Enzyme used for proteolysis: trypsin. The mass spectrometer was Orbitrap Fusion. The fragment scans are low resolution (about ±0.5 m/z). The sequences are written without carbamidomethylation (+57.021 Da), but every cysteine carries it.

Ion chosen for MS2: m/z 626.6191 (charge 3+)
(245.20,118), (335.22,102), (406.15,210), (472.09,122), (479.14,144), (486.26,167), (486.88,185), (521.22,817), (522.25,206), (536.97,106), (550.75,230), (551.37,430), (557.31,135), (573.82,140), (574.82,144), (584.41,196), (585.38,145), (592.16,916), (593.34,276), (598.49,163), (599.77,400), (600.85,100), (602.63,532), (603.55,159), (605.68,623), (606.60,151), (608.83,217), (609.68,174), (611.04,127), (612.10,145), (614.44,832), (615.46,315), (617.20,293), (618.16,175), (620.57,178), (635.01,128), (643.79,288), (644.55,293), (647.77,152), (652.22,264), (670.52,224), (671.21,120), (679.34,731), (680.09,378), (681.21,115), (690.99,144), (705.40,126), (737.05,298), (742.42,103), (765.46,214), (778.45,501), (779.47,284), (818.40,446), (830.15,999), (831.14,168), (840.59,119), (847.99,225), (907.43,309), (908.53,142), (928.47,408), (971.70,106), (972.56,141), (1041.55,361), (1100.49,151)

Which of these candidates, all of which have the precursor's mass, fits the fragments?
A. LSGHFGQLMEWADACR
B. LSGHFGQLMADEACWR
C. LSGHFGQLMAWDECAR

Best fit: A
Matching the b and y ions to the spectrum gives 16 for A, 11 for B and 10 for C.

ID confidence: secure
Fragment assignments: 592.16 = y5+, 521.22 = y4+, 679.34 = b12++, 778.45 = y6+, 907.43 = y7+, 737.05 = b13++, 643.79 = b11++, 779.47 = y6+ M+1, 593.34 = y5+ M+1, 550.75 = b10++, 670.52 = b12-H2O++, 406.15 = y3+, 522.25 = y4+ M+1, 486.26 = b9++, 1100.49 = b10+, 908.53 = y7+ M+1, 635.01 = b11-H2O++, 840.59 = b8+, 971.70 = b9+, 742.42 = y12++, 335.22 = y2+